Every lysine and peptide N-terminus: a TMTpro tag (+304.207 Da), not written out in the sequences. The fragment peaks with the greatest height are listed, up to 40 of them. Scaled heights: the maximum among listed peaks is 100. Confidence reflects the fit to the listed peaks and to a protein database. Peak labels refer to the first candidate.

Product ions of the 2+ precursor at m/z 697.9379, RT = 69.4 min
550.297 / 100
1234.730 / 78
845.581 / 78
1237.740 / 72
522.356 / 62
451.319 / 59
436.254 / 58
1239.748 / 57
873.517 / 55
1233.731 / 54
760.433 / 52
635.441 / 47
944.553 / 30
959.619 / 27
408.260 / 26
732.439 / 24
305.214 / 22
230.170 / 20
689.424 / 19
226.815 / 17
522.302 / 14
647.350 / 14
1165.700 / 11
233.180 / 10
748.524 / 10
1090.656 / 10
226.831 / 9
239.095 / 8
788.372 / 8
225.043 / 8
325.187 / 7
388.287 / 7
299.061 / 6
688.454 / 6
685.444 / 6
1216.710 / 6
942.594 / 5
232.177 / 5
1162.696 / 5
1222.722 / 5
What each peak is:
451.319: y1 +K
522.356: y2 +A
635.441: y3 +L
748.524: y4 +L
845.581: y5 +P
959.619: y6 +N
436.254: b1 +M
550.297: b2 +N
647.350: b3 +P
760.433: b4 +L
873.517: b5 +L
944.553: b6 +A
942.594: y6-NH3
408.260: a1
522.302: a2
732.439: a4
689.424: precursor-NH3++
325.187: int. NPL
305.214: intact tag
Match: MNPLLAK (0.99)
Modified residues: only the fixed ones
Calculated mass: 1393.8612 Da
Mass error: +0.0 ppm
Matched intensity: 64%
Bond coverage: 6 of 6
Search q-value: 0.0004
From protein: Uncharacterized protein (Bd1319, Q6MND9)
Species: Bdellovibrio bacteriovorus
Precursor neutral mass: 1393.861 Da
Order not shown by the fragments: none

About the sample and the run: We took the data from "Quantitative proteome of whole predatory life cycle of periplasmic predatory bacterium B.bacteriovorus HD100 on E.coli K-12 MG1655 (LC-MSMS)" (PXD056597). Source organism: Bdellovibrio bacteriovorus HD100. Enzymatic digestion was performed using trypsin. Instrument used: Orbitrap Fusion Lumos.